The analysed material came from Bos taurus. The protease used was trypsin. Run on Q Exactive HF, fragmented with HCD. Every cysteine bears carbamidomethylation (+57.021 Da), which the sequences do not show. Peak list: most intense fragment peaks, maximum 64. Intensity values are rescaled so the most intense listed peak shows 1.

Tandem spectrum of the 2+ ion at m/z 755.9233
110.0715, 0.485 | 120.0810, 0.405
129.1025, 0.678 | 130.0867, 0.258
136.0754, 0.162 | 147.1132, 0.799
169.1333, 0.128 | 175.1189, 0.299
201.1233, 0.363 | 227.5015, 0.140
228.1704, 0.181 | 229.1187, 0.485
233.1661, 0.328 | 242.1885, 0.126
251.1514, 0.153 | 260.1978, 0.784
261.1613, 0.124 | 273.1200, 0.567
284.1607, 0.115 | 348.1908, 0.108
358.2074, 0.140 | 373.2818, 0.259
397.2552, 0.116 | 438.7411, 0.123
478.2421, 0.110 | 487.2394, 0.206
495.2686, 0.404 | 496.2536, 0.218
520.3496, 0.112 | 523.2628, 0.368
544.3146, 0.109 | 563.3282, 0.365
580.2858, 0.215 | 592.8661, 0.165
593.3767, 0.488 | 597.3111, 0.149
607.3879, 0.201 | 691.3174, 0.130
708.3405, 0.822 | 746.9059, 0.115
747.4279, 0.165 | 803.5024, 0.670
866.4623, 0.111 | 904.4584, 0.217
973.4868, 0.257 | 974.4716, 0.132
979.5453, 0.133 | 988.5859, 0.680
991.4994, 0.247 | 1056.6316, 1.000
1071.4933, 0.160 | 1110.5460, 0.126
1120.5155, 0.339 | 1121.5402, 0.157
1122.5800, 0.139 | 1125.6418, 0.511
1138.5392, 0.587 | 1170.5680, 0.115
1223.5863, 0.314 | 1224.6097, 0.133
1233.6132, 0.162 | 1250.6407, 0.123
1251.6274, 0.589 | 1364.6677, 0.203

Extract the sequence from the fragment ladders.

The precursor, m/z 755.9233 with charge state 2+, has neutral mass 1509.832 Da.

y ions in order from the C-terminus, measured from water plus a proton (19.018):
y1 147.1132: +128.0954 = K
y2 260.1978: +113.0846 = L/I
y3 373.2818: +113.0840 = L/I
y4 520.3496: +147.0678 = F
y5 607.3879: +87.0383 = S
y7 803.5024: +196.1145 = maybe P + V; order not shown
y9 988.5859: +185.0835 = maybe A + N, or G + Q; order not shown
y10 1125.6418: +137.0559 = H
Remainder from the last y ion to MH+: 385.20 = an unresolved gap

b-ion ladder, read starting at the N-terminus, from a single proton (1.007):
b ion 273.1200: +272.1127 = an unresolved gap
b ion 523.2628: +250.1428 = maybe H + L/I; order not shown
b ion 580.2858: +57.0230 = G
b ion 708.3405: +128.0547 = Q
b ion 904.4584: +196.1179 = maybe P + V; order not shown
b ion 991.4994: +87.0410 = S

From b 273.1200, y 1125.6418 and the neutral mass: 113.08 = L/I

These singly charged ions give only part of the sequence: <272.1127>LHGQ<196.1179>SFLLK. Any L could be I.

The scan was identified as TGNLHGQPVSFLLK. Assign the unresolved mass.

272.1127 = TGN (calculated 272.112)
196.1179 = PV (calculated 196.121)
The peptide's calculated mass is 1509.830 Da.

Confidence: 99%
Identified fragments:
* 110.0715 = immonium H
* 120.0810 = immonium F
* 129.1025 = y1-H2O
* 130.0867 = y1-NH3
* 147.1132 = y1
* 233.1661 = internal FL-CO
* 242.1885 = y2-H2O
* 251.1514 = internal LH
* 260.1978 = y2
* 261.1613 = internal FL
* 273.1200 = b3
* 284.1607 = internal PVS
* 348.1908 = internal SFL
* 373.2818 = y3
* 495.2686 = a5
* 496.2536 = b10++
* 520.3496 = y4
* 523.2628 = b5
* 544.3146 = internal PVSFL
* 563.3282 = y10++
* 580.2858 = b6
* 607.3879 = y5
* 691.3174 = b7-NH3
* 708.3405 = b7
* 803.5024 = y7
* 904.4584 = b9
* 973.4868 = b10-H2O
* 974.4716 = b10-NH3
* 988.5859 = y9
* 991.4994 = b10
* 1121.5402 = b11-NH3
* 1125.6418 = y10